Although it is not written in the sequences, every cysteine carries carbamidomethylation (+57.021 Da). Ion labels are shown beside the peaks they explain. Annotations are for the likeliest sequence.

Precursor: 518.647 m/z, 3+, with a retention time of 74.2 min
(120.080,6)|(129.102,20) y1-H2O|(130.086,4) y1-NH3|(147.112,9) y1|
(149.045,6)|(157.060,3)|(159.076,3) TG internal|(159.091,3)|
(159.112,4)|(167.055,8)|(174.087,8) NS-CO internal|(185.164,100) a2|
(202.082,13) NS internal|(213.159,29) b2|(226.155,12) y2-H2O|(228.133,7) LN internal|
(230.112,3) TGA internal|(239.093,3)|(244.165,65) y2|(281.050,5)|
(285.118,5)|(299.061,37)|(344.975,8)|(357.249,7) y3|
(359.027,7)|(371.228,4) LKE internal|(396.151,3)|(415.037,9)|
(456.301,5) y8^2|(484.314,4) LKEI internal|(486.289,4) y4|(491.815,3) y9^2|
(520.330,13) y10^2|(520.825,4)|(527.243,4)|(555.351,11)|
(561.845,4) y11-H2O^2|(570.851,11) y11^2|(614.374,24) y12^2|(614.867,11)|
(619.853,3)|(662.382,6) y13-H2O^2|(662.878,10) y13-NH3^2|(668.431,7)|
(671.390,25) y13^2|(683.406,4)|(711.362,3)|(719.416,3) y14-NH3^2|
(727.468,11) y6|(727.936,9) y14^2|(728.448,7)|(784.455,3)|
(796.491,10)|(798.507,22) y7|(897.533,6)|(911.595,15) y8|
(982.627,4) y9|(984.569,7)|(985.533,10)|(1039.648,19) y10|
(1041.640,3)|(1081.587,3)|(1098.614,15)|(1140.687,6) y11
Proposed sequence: VLNSTGALALKEIPK
Estimated confidence: 0.99
Modified residues: none | Chemical formula: C70H124N18O21 | Intensity explained: 68% | Backbone bonds with an ion: 13 of 14 | Source protein: Dihydrolipoyl dehydrogenase (BATR1942_05075, A0ABM5LVS4) | Protein positions: 163-177 | Taxon: Bacillus atrophaeus | Precursor neutral mass: 1552.919 Da | Order not shown by the fragments: L10-K11

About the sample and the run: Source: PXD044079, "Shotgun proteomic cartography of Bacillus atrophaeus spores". Derived from Bacillus atrophaeus ATCC 9372. Recorded for this sample: strain: ATCC 9372; material: spores; extract: SDS-PAGE single band, trypsin digest. Peptides were generated by digestion with trypsin. For these measurements the instrument was Q Exactive HF.